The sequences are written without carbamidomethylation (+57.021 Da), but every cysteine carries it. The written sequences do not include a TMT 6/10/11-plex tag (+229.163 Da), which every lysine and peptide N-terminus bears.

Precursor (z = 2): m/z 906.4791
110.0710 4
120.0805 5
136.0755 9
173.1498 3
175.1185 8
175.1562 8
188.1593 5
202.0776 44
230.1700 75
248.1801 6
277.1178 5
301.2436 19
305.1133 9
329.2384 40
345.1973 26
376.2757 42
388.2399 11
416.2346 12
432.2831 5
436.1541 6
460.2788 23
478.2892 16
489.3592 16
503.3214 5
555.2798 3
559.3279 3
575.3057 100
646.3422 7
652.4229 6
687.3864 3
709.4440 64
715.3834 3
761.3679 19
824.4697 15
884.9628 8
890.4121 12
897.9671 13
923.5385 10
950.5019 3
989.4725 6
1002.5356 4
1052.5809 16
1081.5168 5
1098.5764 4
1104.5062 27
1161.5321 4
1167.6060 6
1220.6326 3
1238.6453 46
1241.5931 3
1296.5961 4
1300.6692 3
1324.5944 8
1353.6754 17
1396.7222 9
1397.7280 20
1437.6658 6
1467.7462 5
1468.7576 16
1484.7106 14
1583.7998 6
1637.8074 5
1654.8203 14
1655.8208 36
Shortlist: {"VMNADEVDGYLK": "90%"}
Mass error: -5.8 ppm
Backbone bonds with an ion: 11 of 11
Residues the ladder does not order: none
Annotation:
* 136.0755 = imm Y
* 230.1700 = intact tag
* 301.2436 = a1
* 329.2384 = b1
* 376.2757 = y1
* 432.2831 = a2
* 460.2788 = b2
* 489.3592 = y2
* 575.3057 = y8-H2O 2+
* 652.4229 = y3
* 709.4440 = y4
* 824.4697 = y5
* 897.9671 = prec-NH3 2+
* 923.5385 = y6
* 1052.5809 = y7
* 1167.6060 = y8
* 1220.6326 = y9-H2O
* 1238.6453 = y9

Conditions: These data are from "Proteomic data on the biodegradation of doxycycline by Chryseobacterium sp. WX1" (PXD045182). Taxonomy: Chryseobacterium sp. P567. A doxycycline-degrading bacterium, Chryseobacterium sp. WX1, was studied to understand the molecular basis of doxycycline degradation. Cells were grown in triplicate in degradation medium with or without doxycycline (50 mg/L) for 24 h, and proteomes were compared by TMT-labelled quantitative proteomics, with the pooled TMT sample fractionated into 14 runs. Cleaved with trypsin. Fragmentation by HCD; spectra measured on Orbitrap Exploris 480.